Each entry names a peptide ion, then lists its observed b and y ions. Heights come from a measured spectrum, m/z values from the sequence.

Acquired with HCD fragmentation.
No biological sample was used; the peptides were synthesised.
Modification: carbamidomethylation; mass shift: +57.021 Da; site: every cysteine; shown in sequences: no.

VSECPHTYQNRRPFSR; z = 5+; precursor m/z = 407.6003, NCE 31
175.12(22) y1
187.11(3) b2
262.15(2) y2
409.74(2) y6++
442.23(12) y10+++
487.92(36) y11+++
506.27(9) y4
510.24(3) b12+++
520.27(100) y12+++
573.61(40) y13+++
612.32(5) y9++
616.63(6) y14+++
662.85(10) y10++
731.38(7) y11++
779.90(4) y12++

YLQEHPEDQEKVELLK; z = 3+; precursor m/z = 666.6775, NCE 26
147.11(15) y1
260.20(5) y2
277.15(29) b2
365.25(5) y6++
373.28(5) y3
405.21(12) b3
493.80(9) y8++
502.32(2) y4
534.26(8) b4
551.31(10) y9++
601.39(8) y5
615.83(1) y10++
635.27(2) b10++
664.36(74) y11++
671.31(21) b5
699.32(2) b11++
729.49(5) y6
732.89(46) y12++
797.41(38) y13++
813.38(8) b13++
858.53(5) y7
861.44(100) y14++
869.92(10) b14++
897.41(2) b7
917.98(26) y15++
926.46(13) b15++
1012.44(8) b8
1140.50(2) b9
1269.54(5) b10
1327.71(8) y11

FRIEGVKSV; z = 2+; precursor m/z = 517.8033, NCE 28
118.09(4) y1
205.12(39) y2
304.18(3) b2
333.21(14) y3
415.75(6) b7++
417.26(1) b3
432.28(1) y4
444.27(1) y8++
459.26(66) b8++
489.30(3) y5
546.30(9) b4
603.32(9) b5
618.35(1) y6
702.39(100) b6
731.43(2) y7
830.49(64) b7
917.52(1) b8

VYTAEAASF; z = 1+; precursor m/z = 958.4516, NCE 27
166.09(4) y1
253.12(22) y2
263.14(32) b2
324.16(11) y3
364.19(45) b3
395.19(8) y4
435.22(31) b4
524.24(14) y5
564.27(54) b5
595.27(10) y6
635.30(100) b6
696.32(10) y7
706.34(60) b7
793.37(24) b8

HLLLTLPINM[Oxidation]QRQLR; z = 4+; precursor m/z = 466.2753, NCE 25
175.12(4) y1
251.15(4) b2
364.23(4) b3
391.22(42) y9+++
428.91(1) y10+++
477.32(5) b4
481.25(10) y7++
537.80(7) y8++
578.37(18) b5
586.32(100) y9++
642.86(5) y10++
691.45(5) b6

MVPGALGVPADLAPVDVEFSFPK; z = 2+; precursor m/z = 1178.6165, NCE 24
231.12(2) b2
244.17(4) y2
391.23(1) y3
456.23(4) b5
478.27(1) y4
569.31(6) b6
625.33(1) y5
626.33(18) b7
725.40(54) b8
754.38(2) y6
816.42(5) y15++
853.45(2) y7
865.95(1) y16++
951.01(3) y18++
1008.52(2) b11
1063.56(100) y21++
1121.60(2) b12
1164.59(13) y10
1192.64(3) b13
1235.63(5) y11
1348.71(3) y12
1463.74(3) y13
1631.83(85) y15
1730.90(3) y16
1731.90(2) b18
1787.92(10) y17
1901.01(3) y18

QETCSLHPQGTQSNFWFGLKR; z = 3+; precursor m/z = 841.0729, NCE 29
175.12(43) y1
258.11(32) b2
473.32(35) y4
620.39(69) y5
684.30(19) b12++
719.30(15) b6
720.87(15) y12++
784.90(19) y13++
806.47(65) y6
833.43(100) y14++
856.36(15) b7
953.54(32) y7
1067.58(29) y8
1082.03(21) y18++
1132.56(41) y19++
1154.61(30) y9
1282.67(17) y10
1665.85(23) y14